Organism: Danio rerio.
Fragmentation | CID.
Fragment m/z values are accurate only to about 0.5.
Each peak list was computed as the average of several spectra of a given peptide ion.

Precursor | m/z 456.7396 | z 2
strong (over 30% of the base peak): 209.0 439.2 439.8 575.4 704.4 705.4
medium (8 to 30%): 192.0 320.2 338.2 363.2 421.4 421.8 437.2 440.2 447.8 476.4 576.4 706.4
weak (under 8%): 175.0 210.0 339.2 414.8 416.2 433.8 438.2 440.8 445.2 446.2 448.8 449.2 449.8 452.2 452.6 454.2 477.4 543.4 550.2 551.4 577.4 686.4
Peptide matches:
- AHEVIGMR (0.99)
Theoretical neutral mass: 911.4647 Da
Residues the ladder does not order: G6-M7
Fragment annotation: 175.0 y1 | 209.0 b2 | 320.2 b3-H2O | 338.2 b3 | 363.2 y3 | 421.4 y7²⁺ | 437.2 b4 | 447.8 p-H2O²⁺ | 476.4 y4 | 477.4 y4+i | 550.2 b5 | 575.4 y5 | 576.4 y5+i | 686.4 y6-H2O | 704.4 y6 | 705.4 y6+i